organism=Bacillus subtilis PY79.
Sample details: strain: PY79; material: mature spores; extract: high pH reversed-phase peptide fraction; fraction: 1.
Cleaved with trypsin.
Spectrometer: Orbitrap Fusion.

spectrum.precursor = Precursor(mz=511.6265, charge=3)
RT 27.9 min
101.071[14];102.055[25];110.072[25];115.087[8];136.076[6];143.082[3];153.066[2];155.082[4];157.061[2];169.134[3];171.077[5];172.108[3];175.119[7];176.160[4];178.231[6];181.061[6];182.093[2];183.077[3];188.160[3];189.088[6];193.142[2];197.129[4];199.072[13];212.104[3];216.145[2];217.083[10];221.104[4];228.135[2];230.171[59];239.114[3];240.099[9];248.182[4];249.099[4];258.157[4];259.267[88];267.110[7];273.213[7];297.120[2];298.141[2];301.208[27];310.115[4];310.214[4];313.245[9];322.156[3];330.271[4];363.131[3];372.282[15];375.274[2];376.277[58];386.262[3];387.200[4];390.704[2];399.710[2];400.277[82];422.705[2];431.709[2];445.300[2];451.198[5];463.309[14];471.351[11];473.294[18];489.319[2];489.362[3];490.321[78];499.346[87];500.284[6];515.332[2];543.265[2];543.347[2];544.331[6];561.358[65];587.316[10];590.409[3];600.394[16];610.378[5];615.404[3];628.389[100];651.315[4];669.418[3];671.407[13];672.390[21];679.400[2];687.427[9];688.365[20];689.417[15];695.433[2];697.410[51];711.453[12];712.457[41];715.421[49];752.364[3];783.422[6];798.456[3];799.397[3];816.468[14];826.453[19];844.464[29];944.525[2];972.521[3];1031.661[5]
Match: (+229.16)-AVVESEQANK(+229.16)
Confidence: near certain
Alternatives: none in contention
Mods: a TMT 6/10/11-plex tag on the N-terminus and a TMT 6/10/11-plex tag on K10; Calculated monoisotopic mass: 1531.8612 Da; Error: -2.3 ppm; Intensity explained: 68%; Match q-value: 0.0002; Protein: Small ribosomal subunit protein bS1 homolog (ypfD, P38494); Location: 168-177; Order not shown by the fragments: none
Marked peaks: 101.071: imm(Q); 102.055: imm(E); 189.088: internal ES-CO; 199.072: internal ES-H2O; 217.083: internal ES; 230.171: intact tag; 273.213: a1; 301.208: b1; 372.282: a2; 376.277: y1; 400.277: b2; 471.351: a3; 473.294: y2-NH3; 490.321: y2; 499.346: b3; 543.347: y3-H2O; 544.331: y3-NH3; 561.358: y3; 600.394: a4; 610.378: b4-H2O; 628.389: b4; 671.407: y4-H2O; 672.390: y4-NH3; 687.427: a5; 689.417: y4; 697.410: b5-H2O; 715.421: b5; 816.468: a6; 826.453: b6-H2O; 844.464: b6; 944.525: a7; 972.521: b7